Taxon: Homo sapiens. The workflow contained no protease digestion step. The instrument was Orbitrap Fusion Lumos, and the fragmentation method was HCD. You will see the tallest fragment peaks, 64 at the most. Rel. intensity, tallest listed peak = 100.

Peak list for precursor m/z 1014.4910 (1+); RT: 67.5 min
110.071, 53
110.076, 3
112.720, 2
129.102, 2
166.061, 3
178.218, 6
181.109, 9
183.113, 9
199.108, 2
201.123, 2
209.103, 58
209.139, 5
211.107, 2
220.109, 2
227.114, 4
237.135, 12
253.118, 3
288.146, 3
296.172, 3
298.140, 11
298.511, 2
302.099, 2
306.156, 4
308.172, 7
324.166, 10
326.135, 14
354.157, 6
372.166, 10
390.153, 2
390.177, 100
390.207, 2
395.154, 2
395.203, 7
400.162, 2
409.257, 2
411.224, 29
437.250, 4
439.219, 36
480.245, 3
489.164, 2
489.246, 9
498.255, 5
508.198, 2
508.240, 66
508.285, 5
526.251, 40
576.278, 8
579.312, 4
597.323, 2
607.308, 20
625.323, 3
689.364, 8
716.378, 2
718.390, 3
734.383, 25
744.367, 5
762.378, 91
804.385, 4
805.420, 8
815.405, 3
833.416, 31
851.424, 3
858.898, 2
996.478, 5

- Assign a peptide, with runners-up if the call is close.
  [Gln->pyro-Glu]-QVDLSVHAY
P(correct): 99%

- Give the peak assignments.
  - 390.18: y_3
- 762.38: b_7
- 508.24: b_5-H2O
- 209.10: int. HA
- 110.07: imm. H
- 526.25: b_5
- 439.22: b_4
- 833.42: b_8
- 411.22: a_4
- 734.38: a_7
- 607.31: b_6-H2O
- 326.14: b_3
- 237.14: int. VH
- 298.14: a_3
- 324.17: int. SVH
- 372.17: y_3-H2O
- 183.11: a_2
- 489.25: y_4
- 181.11: int. HA-CO
- 576.28: y_5
- 689.36: y_6
- 805.42: a_8
- 308.17: int. VHA
- 395.20: int. SVHA
- 209.14: int. VH-CO
- 498.26: a_5
- 744.37: b_7-H2O
- 996.48: prec-H2O
- 437.25: int. LSVH
- 306.16: int. SVH-H2O
- 804.39: y_7
- 253.12: y_2
- 815.41: b_8-H2O
- 625.32: b_6
- 211.11: b_2
- 597.32: a_6
- 201.12: int. LS